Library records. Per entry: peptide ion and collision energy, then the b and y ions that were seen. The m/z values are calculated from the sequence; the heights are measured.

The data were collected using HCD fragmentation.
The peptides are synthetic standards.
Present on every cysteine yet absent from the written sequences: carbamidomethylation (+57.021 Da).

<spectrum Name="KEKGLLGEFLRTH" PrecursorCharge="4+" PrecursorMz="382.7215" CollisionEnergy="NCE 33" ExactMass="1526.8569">
<mass_to_charge>156.08 176.11 207.12 257.12 258.14 263.66 278.68 324.85 335.22 337.19 363.73 386.24 401.71 413.23 424.25 424.59 428.25 430.22 443.26 467.26 486.77 526.31 543.31 556.35 571.82 636.38 673.38 802.42 855.49 859.44 972.53</mass_to_charge>
<relInt>52 3 2 15 7 6 2 3 1 63 1 3 15 41 3 3 6 100 5 2 27 51 1 8 5 1 53 8 1 26 2</relInt>
<label>"y1" "y4+++" "y3++" "y2" "b2" "y4++" "b5++" "y8+++" "b6++" "y5++" "b7++" "b3" "y6++" "y3" "y11+++" "b11+++" "b8++" "y7++" "b4" "y12+++" "y8++" "y4" "y9++" "b5" "y10++" "b11++" "y5" "y6" "b8" "y7" "y8"</label>
</spectrum>

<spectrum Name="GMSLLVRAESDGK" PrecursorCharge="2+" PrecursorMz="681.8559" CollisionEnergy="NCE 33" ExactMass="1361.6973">
<mass_to_charge>147.11 189.07 204.13 276.10 319.16 389.19 406.19 487.77 502.27 544.31 587.82 601.34 606.27 608.80 653.35 757.44 762.37 828.48 861.44 957.52 974.53 1044.55 1087.61 1159.58 1174.64 1216.60</mass_to_charge>
<relInt>19 23 100 35 11 10 23 7 3 17 39 2 8 2 6 9 21 3 43 36 52 10 20 93 37 19</relInt>
<label>"y1" "b2" "y2" "b3" "y3" "b4" "y4" "y9++" "b5" "y10++" "y11++" "b6" "y6" "b12++" "y12++" "b7" "y7" "b8" "y8" "b9" "y9" "b10" "y10" "b11" "y11" "b12"</label>
</spectrum>

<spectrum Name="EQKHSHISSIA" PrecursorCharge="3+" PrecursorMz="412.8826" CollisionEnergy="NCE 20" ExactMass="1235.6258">
<mass_to_charge>203.14 258.11 430.72 474.24 517.75 574.30 1034.50</mass_to_charge>
<relInt>3 2 5 6 100 71 1</relInt>
<label>"y2" "b2" "b7++" "b8++" "b9++" "b10++" "b9"</label>
</spectrum>

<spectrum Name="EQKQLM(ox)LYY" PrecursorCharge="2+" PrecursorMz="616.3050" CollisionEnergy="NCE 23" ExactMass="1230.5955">
<mass_to_charge>182.08 258.11 345.14 386.20 387.69 444.24 458.23 514.26 525.77 551.78 605.26 627.35 718.35 774.38 846.41 887.47 974.50 1050.53</mass_to_charge>
<relInt>57 13 100 2 7 31 19 5 56 2 17 10 4 19 4 45 26 13</relInt>
<label>"y1" "b2" "y2" "b3" "b6++" "b7++" "y3" "b4" "b8++" "y8++" "y4" "b5" "y5" "b6" "y6" "b7" "y7" "b8"</label>
</spectrum>

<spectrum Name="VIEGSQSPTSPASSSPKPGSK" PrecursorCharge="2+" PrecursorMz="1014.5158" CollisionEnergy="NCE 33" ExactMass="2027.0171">
<mass_to_charge>147.11 213.16 234.14 291.17 342.20 388.22 399.22 486.26 516.31 521.78 565.30 613.37 615.82 664.35 700.40 701.35 707.86 771.89 787.43 798.40 815.41 843.92 874.46 899.45 908.44 941.46 945.50 964.98 986.48 1042.55 1129.58 1154.57 1230.63 1241.60 1327.69 1414.72 1542.78 1629.81 1686.83 1815.87</mass_to_charge>
<relInt>2 34 4 5 9 99 9 9 4 4 3 42 1 18 19 21 8 2 14 1 4 10 17 8 17 5 7 3 4 75 21 2 11 2 100 41 6 4 4 3</relInt>
<label>"y1" "b2" "y2" "y3" "b3" "y4" "b4" "b5" "y5" "y11++" "y12++" "y6" "y13++" "y14++" "y7" "b7" "y15++" "y16++" "y8" "b8" "y17++" "y18++" "y9" "b9" "y19++" "b20++" "y10" "y20++" "b10" "y11" "y12" "b12" "y13" "b13" "y14" "y15" "y16" "y17" "y18" "y19"</label>
</spectrum>

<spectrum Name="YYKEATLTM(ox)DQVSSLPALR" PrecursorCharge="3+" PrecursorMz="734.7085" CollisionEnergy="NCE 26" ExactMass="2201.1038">
<mass_to_charge>175.12 228.65 285.19 288.20 327.13 359.24 455.23 456.29 485.75 485.79 543.30 559.27 569.38 584.27 616.78 616.82 655.31 656.41 667.34 680.81 730.34 743.44 756.36 773.86 817.37 842.51 869.44 922.44 938.50 970.49 970.57 1085.59 1117.52 1232.55 1360.61 1459.68</mass_to_charge>
<relInt>5 5 1 1 4 1 1 40 1 1 3 1 8 3 5 1 7 21 3 11 9 100 6 2 1 31 9 1 3 4 4 8 3 4 4 1</relInt>
<label>"y1" "y4++" "y5++" "y2" "b2" "y3" "b3" "y4" "b8++" "y9++" "y10++" "b9++" "y5" "b4" "b10++" "y11++" "b5" "y6" "y12++" "b11++" "b12++" "y7" "b6" "b13++" "b14++" "y8" "b7" "b16++" "y17++" "b8" "y9" "y10" "b9" "b10" "b11" "b12"</label>
</spectrum>

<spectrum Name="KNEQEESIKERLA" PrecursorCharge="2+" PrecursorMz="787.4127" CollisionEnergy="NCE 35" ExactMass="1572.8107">
<mass_to_charge>243.15 359.24 372.19 488.28 616.38 666.34 686.35 723.37 729.46 742.89 816.49 945.54 1074.58 1202.64 1331.68 1445.72</mass_to_charge>
<relInt>29 47 28 34 65 15 24 22 28 24 91 81 100 66 63 30</relInt>
<label>"b2" "y3" "b3" "y4" "y5" "y11++" "b11++" "y12++" "y6" "b12++" "y7" "y8" "y9" "y10" "y11" "y12"</label>
</spectrum>

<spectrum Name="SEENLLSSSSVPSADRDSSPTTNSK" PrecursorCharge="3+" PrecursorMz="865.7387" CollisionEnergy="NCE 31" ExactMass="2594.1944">
<mass_to_charge>147.11 217.08 234.14 346.12 348.19 449.24 460.17 573.25 647.34 683.32 686.34 731.84 734.37 773.37 781.38 821.40 824.89 860.40 868.41 911.92 947.43 955.44 1011.98 1068.52 1092.53 1125.55 1462.68</mass_to_charge>
<relInt>5 30 11 14 10 7 20 36 13 3 8 64 2 2 9 5 15 5 24 40 7 100 62 7 8 8 32</relInt>
<label>"y1" "b2" "y2" "b3" "y3" "y4" "b4" "b5" "y6" "y13++" "b6" "y14++" "y7" "b7" "y15++" "y8" "y16++" "b8" "y17++" "y18++" "b9" "y19++" "y20++" "y21++" "y10" "y22++" "y14"</label>
</spectrum>

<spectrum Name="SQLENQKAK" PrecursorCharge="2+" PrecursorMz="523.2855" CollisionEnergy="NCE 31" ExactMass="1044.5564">
<mass_to_charge>147.11 216.10 218.15 329.18 346.24 415.74 588.35 717.39 830.47</mass_to_charge>
<relInt>25 94 15 14 10 12 28 57 100</relInt>
<label>"y1" "b2" "y2" "b3" "y3" "y7++" "y5" "y6" "y7"</label>
</spectrum>

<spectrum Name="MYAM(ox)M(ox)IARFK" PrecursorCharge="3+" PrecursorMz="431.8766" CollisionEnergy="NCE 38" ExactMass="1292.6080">
<mass_to_charge>147.11 294.18 295.11 366.15 391.22 450.28 464.74 500.26 521.32 634.40 781.44</mass_to_charge>
<relInt>76 21 9 8 8 22 6 8 100 76 20</relInt>
<label>"y1" "y2" "b2" "b3" "y6++" "y3" "y7++" "y8++" "y4" "y5" "y6"</label>
</spectrum>

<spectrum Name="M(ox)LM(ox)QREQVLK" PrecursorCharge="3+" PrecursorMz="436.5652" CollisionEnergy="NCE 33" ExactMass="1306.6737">
<mass_to_charge>147.11 260.20 261.13 346.66 359.27 386.74 408.16 450.77 475.22 487.32 524.28 580.83 616.37 772.47 900.53 949.42 1048.49</mass_to_charge>
<relInt>100 42 12 2 9 9 2 48 11 4 61 25 6 2 3 4 2</relInt>
<label>"y1" "y2" "b2" "b5++" "y3" "y6++" "b3" "y7++" "b7++" "y4" "y8++" "y9++" "y5" "y6" "y7" "b7" "b8"</label>
</spectrum>

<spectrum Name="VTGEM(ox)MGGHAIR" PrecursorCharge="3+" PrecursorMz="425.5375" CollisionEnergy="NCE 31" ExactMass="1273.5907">
<mass_to_charge>175.12 201.12 248.65 277.16 288.20 305.67 359.24 371.19 444.71 496.30 509.23 537.74 553.32 588.27 610.34 741.38 888.42 1017.46 1074.48</mass_to_charge>
<relInt>35 25 3 1 15 8 24 11 45 15 8 48 24 36 100 59 12 1 1</relInt>
<label>"y1" "b2" "y4++" "y5++" "y2" "y6++" "y3" "y7++" "y8++" "y4" "y9++" "y10++" "y5" "y11++" "y6" "y7" "y8" "y9" "y10"</label>
</spectrum>